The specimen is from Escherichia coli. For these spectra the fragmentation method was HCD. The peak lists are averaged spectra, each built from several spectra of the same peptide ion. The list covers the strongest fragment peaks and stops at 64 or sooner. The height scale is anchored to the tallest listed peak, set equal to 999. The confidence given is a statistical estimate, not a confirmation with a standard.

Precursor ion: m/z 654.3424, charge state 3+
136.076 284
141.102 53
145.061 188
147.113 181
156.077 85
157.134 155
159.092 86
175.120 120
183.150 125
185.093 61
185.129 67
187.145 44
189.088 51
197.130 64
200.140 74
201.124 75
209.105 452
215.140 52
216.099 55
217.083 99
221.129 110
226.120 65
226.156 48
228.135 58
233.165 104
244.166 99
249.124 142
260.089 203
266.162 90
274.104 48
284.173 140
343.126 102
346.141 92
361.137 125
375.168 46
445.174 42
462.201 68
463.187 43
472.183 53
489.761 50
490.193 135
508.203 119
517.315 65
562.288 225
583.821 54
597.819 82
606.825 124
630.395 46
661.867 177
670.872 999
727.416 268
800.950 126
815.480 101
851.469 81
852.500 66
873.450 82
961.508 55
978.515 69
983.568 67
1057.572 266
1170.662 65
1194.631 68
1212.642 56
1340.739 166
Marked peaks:
136.076 → imm(Y)
145.061 → b2
147.113 → y1
157.134 → IA-CO internal
185.129 → IA internal
189.088 → DT-CO internal
209.105 → AH internal
217.083 → DT internal
221.129 → TF-CO internal
249.124 → TF internal
260.089 → b3
266.162 → y2-H2O
274.104 → GDT internal
284.173 → y2
343.126 → b4-H2O
361.137 → b4
490.193 → b5-H2O
508.203 → b5
661.867 → y11-H2O++
670.872 → y11++
727.416 → y12++
800.950 → y13++
851.469 → y14++
1340.739 → y11
Top candidate: SGDTFIPLYDRVEIAHK
Estimated probability: 99%
Modifications: none; Theoretical neutral mass: 1960.0054 Da; Intensity explained: 59%; Protein match: N-acetylmuramoyl-L-alanine amidase AmiA (amiA, P36548); Position in protein: 107-123; Taxon: Escherichia coli